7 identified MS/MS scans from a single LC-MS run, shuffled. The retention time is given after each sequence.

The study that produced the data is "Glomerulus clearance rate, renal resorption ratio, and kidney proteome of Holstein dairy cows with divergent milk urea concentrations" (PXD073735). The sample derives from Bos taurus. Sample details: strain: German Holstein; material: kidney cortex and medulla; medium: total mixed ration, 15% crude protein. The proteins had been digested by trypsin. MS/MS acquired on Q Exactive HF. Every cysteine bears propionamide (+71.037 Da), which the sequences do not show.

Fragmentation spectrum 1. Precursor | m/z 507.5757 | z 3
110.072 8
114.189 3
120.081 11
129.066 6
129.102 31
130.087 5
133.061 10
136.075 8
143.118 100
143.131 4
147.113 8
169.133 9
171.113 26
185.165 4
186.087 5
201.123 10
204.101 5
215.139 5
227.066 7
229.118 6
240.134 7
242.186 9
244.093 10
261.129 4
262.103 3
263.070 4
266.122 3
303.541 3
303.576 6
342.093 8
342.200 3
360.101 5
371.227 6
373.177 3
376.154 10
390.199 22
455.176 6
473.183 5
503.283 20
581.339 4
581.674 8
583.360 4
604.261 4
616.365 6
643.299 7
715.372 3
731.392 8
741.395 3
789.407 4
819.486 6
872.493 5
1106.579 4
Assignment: GIEDDLM(ox)DLLKEN
How sure: very high, 99%
Ions assigned:
| m/z | ion |
|---|---|
| 133.06 | y1 |
| 262.10 | y2 |
| 390.20 | y3 |
| 503.28 | y4 |
| 616.37 | y5 |
| 731.39 | y6 |
| 171.11 | b2 |
| 244.09 | y2-H2O |
| 143.12 | a2 |
| 201.12 | DL-CO internal |
| 229.12 | DL internal |
| 242.19 | LK internal |
| 261.13 | LM(ox) internal |
| 263.07 | M(ox)D internal |
| 342.09 | EDD-H2O internal |
| 342.20 | DLL internal |
| 360.10 | EDD internal |
| 371.23 | LKE internal |
| 376.15 | DLM(ox) internal |
RT (min): 80.8

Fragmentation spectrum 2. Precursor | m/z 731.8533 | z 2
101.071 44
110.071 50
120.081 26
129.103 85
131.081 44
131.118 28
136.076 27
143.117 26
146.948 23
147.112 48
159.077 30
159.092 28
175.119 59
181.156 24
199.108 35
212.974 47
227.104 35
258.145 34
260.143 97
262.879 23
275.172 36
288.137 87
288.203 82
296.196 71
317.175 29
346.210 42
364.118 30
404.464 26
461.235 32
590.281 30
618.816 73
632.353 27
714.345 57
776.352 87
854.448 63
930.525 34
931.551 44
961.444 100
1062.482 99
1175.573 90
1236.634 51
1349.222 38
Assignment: LCLTGQWEDAQK
How sure: very high, 99%
Ions assigned:
| m/z | ion |
|---|---|
| 147.11 | y1 |
| 275.17 | y2 |
| 346.21 | y3 |
| 461.24 | y4 |
| 590.28 | y5 |
| 776.35 | y6 |
| 961.44 | y8 |
| 1062.48 | y9 |
| 1175.57 | y10 |
| 288.14 | b2 |
| 129.10 | y1-H2O |
| 258.15 | y2-NH3 |
| 260.14 | a2 |
| 101.07 | imm Q |
| 159.09 | imm W |
RT (min): 49.4

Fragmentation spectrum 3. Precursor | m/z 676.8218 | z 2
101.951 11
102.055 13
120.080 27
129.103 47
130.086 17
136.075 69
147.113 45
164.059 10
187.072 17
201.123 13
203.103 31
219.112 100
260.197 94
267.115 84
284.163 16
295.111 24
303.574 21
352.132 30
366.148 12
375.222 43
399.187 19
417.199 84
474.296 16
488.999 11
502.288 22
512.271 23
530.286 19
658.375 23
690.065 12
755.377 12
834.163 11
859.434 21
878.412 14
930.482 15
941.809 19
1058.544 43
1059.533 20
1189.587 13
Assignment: YMGAAAMYFISK
How sure: very high, 98%
Ions assigned:
| m/z | ion |
|---|---|
| 147.11 | y1 |
| 859.43 | y7 |
| 930.48 | y8 |
| 1058.54 | y10 |
| 1189.59 | y11 |
| 295.11 | b2 |
| 352.13 | b3 |
| 129.10 | y1-H2O |
| 130.09 | y1-NH3 |
| 267.12 | a2 |
| 366.15 | AMY internal |
| 120.08 | imm F |
| 136.08 | imm Y |
RT (min): 63.1

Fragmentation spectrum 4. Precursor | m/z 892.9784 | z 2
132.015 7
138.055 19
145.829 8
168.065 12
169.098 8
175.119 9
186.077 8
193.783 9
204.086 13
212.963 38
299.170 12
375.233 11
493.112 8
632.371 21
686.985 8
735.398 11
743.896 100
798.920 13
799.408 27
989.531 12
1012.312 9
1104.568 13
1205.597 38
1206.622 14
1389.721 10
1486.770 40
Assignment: VAQPAITDNKDGTVTVR
How sure: very high, 99%
Ions assigned:
| m/z | ion |
|---|---|
| 175.12 | y1 |
| 375.23 | y3 |
| 632.37 | y6 |
| 989.53 | y9 |
| 1104.57 | y10 |
| 1205.60 | y11 |
| 1389.72 | y13 |
| 1486.77 | y14 |
| 743.90 | y14^2 |
| 299.17 | b3 |
| 798.92 | y15-H2O^2 |
| 799.41 | y15-NH3^2 |
| 169.10 | PA internal |
RT (min): 33.1

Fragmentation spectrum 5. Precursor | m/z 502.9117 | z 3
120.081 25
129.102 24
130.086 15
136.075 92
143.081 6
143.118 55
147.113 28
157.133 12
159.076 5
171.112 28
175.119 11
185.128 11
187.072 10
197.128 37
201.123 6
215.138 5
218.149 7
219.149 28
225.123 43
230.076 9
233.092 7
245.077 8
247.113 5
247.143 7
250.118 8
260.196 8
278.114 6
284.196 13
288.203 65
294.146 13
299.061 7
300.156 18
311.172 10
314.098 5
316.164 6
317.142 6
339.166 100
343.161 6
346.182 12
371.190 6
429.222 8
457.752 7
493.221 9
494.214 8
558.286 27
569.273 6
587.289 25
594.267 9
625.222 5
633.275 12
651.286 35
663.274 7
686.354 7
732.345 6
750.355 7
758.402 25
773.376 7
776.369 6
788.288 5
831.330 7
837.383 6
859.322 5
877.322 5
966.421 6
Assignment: GILAADESVGTM(ox)GNR
How sure: very high, 99%
Ions assigned:
| m/z | ion |
|---|---|
| 175.12 | y1 |
| 346.18 | y3 |
| 493.22 | y4 |
| 247.11 | y4^2 |
| 594.27 | y5 |
| 651.29 | y6 |
| 750.36 | y7 |
| 837.38 | y8 |
| 966.42 | y9 |
| 171.11 | b2 |
| 284.20 | b3 |
| 429.22 | y4-CH4SO |
| 587.29 | y6-CH4SO |
| 633.28 | y6-H2O |
| 317.14 | y6-H2O^2 |
| 686.35 | y7-CH4SO |
| 732.35 | y7-H2O |
| 143.12 | a2 |
| 371.19 | LAAD internal |
RT (min): 38.6

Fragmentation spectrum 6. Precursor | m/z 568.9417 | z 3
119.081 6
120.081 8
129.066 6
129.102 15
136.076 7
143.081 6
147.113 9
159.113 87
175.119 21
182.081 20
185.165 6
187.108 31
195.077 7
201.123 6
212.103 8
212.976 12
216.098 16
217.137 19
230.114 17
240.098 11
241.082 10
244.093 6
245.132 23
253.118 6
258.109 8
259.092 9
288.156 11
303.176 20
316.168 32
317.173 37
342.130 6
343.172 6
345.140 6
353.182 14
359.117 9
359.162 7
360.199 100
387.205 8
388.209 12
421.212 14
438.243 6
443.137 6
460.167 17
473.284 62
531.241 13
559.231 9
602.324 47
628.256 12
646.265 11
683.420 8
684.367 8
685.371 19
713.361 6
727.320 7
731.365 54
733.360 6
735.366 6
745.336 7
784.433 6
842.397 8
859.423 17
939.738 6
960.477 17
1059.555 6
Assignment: SVTNEDVTQEELGGAR
How sure: very high, 99%
Ions assigned:
| m/z | ion |
|---|---|
| 175.12 | y1 |
| 303.18 | y3 |
| 360.20 | y4 |
| 473.28 | y5 |
| 602.32 | y6 |
| 731.37 | y7 |
| 859.42 | y8 |
| 960.48 | y9 |
| 1059.56 | y10 |
| 187.11 | b2 |
| 288.16 | b3 |
| 531.24 | b5 |
| 646.27 | b6 |
| 745.34 | b7 |
| 343.17 | y4-NH3 |
| 713.36 | y7-H2O |
| 842.40 | y8-NH3 |
| 421.21 | y8-H2O^2 |
| 628.26 | b6-H2O |
| 727.32 | b7-H2O |
| 159.11 | a2 |
| 129.07 | GA internal |
| 201.12 | VT internal |
| 212.10 | TQ-H2O internal |
| 216.10 | TN internal |
| 230.11 | TQ internal |
| 240.10 | QE-H2O internal |
| 241.08 | EE-H2O internal |
| 244.09 | NE internal |
| 258.11 | QE internal |
| 259.09 | EE internal |
| 345.14 | TNE internal |
| 359.12 | NED internal |
| 460.17 | TNED internal |
RT (min): 36.9

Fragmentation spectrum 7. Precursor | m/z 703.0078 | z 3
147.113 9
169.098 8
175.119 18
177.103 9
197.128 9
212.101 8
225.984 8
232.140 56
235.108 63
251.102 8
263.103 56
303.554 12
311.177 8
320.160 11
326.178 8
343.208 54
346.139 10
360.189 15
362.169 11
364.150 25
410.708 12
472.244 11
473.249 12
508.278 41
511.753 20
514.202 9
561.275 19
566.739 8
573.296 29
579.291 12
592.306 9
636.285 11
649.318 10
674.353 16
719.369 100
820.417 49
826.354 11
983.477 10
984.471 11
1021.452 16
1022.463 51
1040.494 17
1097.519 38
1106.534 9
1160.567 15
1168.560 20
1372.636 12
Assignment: GVYSTQVGFAGGYTPNPTYK
How sure: very high, 99%
Ions assigned:
| m/z | ion |
|---|---|
| 147.11 | y1 |
| 508.28 | y4 |
| 719.37 | y6 |
| 360.19 | y6^2 |
| 820.42 | y7 |
| 410.71 | y7^2 |
| 983.48 | y8 |
| 1040.49 | y9 |
| 1097.52 | y10 |
| 1168.56 | y11 |
| 1372.64 | y13 |
| 320.16 | b3 |
| 511.75 | y9-H2O^2 |
| 649.32 | y12-H2O^2 |
| 1106.53 | b12-H2O |
| 362.17 | YTP internal |
RT (min): 52.4